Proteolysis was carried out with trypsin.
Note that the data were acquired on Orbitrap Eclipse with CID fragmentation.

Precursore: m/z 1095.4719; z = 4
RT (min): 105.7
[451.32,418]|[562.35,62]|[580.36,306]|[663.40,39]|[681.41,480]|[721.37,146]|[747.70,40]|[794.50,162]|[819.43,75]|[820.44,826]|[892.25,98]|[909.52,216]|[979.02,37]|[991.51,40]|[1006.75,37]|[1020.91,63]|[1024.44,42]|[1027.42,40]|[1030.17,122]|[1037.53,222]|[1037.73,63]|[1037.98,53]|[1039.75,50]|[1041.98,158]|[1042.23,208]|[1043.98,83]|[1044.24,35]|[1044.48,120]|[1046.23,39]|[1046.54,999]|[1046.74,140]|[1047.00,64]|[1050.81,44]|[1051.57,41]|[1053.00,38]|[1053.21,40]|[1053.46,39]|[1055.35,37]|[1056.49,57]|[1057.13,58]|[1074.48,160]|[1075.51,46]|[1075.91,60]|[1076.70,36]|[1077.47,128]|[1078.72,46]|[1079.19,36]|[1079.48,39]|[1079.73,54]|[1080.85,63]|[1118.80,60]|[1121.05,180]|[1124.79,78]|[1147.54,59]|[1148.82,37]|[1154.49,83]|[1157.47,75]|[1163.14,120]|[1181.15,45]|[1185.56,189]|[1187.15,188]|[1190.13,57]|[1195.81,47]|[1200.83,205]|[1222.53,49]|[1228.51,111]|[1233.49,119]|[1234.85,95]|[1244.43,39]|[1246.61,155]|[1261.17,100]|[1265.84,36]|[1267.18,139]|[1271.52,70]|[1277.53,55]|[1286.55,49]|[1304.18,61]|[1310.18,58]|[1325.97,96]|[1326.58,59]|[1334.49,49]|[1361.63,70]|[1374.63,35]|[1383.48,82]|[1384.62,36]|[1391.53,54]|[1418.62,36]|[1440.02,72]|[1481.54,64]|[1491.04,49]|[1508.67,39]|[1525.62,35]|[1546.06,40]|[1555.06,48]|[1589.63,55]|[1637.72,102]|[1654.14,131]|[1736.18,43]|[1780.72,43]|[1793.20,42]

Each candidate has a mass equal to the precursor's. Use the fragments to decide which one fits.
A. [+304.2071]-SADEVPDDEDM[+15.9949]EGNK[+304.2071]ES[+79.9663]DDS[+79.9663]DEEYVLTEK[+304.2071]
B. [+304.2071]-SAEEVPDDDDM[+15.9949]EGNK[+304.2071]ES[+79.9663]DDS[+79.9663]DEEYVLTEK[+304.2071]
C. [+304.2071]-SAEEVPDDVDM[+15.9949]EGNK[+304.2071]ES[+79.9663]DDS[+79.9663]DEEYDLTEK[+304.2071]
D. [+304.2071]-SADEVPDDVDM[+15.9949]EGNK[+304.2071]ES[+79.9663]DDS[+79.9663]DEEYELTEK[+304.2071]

The peptide is [+304.2071]-SAEEVPDDVDM[+15.9949]EGNK[+304.2071]ES[+79.9663]DDS[+79.9663]DEEYDLTEK[+304.2071] (C). Matched ions (b and y): 5 for A, 9 for B, 20 for C and 5 for D.

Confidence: 95%
Ion assignments: {"y1": 451.32, "y2-H2O": 562.35, "y2": 580.36, "y3-H2O": 663.40, "y3": 681.41, "b4": 721.37, "y4": 794.50, "b5": 820.44, "y5": 909.52, "y19^3+": 1006.75, "y14-H3PO4^2+": 1020.91, "precursor-CH4SO^4+": 1079.48, "precursor-CH4SO^4+ 13C": 1079.73, "b15^2+": 1121.05, "b8": 1147.54, "b16^2+": 1185.56, "y24^3+": 1187.15, "b9": 1246.61, "y15-NH3^2+": 1277.53, "b18^2+": 1326.58, "b10": 1361.63, "b11": 1508.67, "b22^2+": 1589.63, "b12": 1637.72, "b23^2+": 1654.14, "b25^2+": 1793.20}